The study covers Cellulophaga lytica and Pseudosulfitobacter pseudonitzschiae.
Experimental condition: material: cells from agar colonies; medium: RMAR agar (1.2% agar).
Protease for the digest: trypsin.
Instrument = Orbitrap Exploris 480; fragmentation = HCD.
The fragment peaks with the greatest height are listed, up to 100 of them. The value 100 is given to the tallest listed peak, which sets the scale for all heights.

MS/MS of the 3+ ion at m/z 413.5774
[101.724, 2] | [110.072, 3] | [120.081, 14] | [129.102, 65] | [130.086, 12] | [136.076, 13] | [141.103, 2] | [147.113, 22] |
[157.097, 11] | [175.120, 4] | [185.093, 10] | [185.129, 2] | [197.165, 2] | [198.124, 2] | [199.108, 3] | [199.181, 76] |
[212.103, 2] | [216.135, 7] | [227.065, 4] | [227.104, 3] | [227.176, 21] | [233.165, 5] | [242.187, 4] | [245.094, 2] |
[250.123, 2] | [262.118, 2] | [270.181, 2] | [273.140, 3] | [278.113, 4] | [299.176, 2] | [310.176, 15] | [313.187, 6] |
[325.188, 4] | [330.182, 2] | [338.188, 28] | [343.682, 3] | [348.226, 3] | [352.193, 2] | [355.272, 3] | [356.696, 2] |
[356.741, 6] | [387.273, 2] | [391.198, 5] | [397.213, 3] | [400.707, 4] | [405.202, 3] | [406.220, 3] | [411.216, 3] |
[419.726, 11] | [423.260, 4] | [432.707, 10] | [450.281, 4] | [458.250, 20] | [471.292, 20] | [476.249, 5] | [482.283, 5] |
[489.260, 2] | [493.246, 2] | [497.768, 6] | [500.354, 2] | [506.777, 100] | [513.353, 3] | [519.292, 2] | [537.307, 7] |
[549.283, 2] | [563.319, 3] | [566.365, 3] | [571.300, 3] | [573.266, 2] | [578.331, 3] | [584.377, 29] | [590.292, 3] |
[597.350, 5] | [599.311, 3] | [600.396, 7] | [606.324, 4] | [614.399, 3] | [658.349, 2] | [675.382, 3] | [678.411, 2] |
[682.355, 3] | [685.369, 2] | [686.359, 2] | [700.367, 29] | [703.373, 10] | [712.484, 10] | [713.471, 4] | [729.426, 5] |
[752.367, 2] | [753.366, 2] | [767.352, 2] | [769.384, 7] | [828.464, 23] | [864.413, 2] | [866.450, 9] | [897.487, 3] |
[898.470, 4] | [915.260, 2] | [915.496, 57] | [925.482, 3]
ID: ILPSKYNLYK (prob. 0.99)
Modified residues: none
Calculated mass: 1237.7071 Da
Mass error: +2.7 ppm
Share of listed intensity explained: 67%
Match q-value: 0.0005
Protein: TPR domain protein (Celly_1384, F0RHU7)
Species: Cellulophaga lytica
Cleavage: one end was not made by the enzyme
Order taken from the database: none
Assigned peaks: 129.10 (y1-H2O), 130.09 (y1-NH3), 136.08 (immonium Y), 147.11 (y1), 157.10 (int. PS-CO), 185.09 (int. PS), 198.12 (int. SK-H2O), 199.18 (a2), 216.14 (int. SK), 227.18 (b2), 270.18 (b5^2+), 278.11 (int. YN), 310.18 (y2), 313.19 (int. PSK), 338.19 (y8^3+), 391.20 (int. YNL), 406.22 (y6-NH3^2+), 423.26 (y3), 458.25 (y7^2+), 476.25 (int. PSKY), 497.77 (y8-H2O^2+), 506.78 (y8^2+), 519.29 (y4-H2O), 537.31 (y4), 563.32 (y9^2+), 590.29 (int. PSKYN), 700.37 (y5), 703.37 (int. PSKYNL), 828.46 (y6), 897.49 (y7-H2O), 898.47 (y7-NH3), 915.50 (y7)